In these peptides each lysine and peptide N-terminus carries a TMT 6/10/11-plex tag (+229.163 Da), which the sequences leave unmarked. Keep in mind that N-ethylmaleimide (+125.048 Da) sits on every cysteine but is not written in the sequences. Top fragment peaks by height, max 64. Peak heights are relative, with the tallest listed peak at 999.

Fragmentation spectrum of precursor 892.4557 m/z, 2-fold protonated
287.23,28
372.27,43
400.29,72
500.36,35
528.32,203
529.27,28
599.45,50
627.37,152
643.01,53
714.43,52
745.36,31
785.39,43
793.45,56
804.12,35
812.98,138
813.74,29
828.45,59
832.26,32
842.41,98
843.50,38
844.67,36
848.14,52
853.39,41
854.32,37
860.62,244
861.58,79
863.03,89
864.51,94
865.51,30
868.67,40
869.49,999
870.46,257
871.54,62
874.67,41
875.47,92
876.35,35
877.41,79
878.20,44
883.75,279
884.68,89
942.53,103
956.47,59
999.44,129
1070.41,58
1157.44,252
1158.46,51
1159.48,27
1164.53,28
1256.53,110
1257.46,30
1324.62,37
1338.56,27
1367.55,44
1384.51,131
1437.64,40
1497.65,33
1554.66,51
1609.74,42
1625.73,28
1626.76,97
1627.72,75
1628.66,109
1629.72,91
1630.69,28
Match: GIQVSNNGPCLGS(+27.99)R
How sure: very likely, 85%
PTMs: formylation on S13
Elemental formula: C71[13C]4H123N22[15N]O25S
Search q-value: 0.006
Observed mass: 1782.897 Da
Order not shown by the fragments: P9-C10, G12-S13
Explained peaks: 785.39: y6; 842.41: y7 +G; 956.47: y8 +N; 1070.41: y9 +N; 1157.44: y10 +S; 1256.53: y11 +V; 1384.51: y12 +Q; 1497.65: y13 +I; 287.23: b1 +G; 400.29: b2 +I; 528.32: b3 +Q; 627.37: b4 +V; 714.43: b5 +S; 828.45: b6 +N; 942.53: b7 +N; 999.44: b8 +G; 1324.62: b10 +PC; 1437.64: b11 +L; 1609.74: b13 +GS(+27.99); 1367.55: y12-NH3; 372.27: a2; 500.36: a3; 599.45: a4; 883.75: prec-H2O 2+; 529.27: b3 iso1; 843.50: y7 iso1; 1158.46: y10 iso1; 1257.46: y11 iso1

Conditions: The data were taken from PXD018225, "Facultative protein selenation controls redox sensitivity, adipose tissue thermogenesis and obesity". Sample origin: Mus musculus. The sample was digested using trypsin. The mass spectrometer used was LTQ Orbitrap Velos, with CID as the fragmentation method. Fragment masses are of low resolution, good to about 0.5 m/z.